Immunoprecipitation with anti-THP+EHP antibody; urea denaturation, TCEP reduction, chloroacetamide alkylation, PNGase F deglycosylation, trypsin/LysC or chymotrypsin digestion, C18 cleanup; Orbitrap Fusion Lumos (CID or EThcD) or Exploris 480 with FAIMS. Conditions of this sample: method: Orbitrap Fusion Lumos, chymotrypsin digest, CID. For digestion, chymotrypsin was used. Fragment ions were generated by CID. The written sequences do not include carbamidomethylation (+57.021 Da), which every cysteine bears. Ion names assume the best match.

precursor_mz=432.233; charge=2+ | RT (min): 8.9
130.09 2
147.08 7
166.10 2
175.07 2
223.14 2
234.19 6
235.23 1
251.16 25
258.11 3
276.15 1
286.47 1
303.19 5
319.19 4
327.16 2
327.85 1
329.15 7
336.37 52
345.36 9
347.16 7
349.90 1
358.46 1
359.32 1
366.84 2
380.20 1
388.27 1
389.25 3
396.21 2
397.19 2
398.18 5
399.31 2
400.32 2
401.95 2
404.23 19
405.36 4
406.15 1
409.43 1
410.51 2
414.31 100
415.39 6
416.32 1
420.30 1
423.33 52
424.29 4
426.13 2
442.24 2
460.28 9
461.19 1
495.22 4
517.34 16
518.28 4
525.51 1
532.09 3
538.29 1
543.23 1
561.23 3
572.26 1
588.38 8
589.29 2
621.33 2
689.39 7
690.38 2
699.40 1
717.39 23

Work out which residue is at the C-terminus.
Glutamine, written Q.

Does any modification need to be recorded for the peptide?
No, none to report.

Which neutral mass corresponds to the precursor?
Neutral mass: 862.451 Da; formula: (m/z − 1.00728) × 2.

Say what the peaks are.
y1 +Q = 147.08, y2 +R = 303.19, y3 +T = 404.23, y6 +TAI = 689.39, b2 +SS = 175.07, b4 +TA = 347.16, b7 +ITR = 717.39, y7-NH3 2+ = 380.20, b3-H2O = 258.11, b4-H2O = 329.15, b5-H2O = 442.24, b7-H2O = 699.40, y6 isotope = 690.38

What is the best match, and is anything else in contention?
SSTAITRQ
Certainty: high, 99%
Could also be: nothing close

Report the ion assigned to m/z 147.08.
The peak at m/z 147.08 belongs to y1, i.e. the last residue (Q), charge 1+.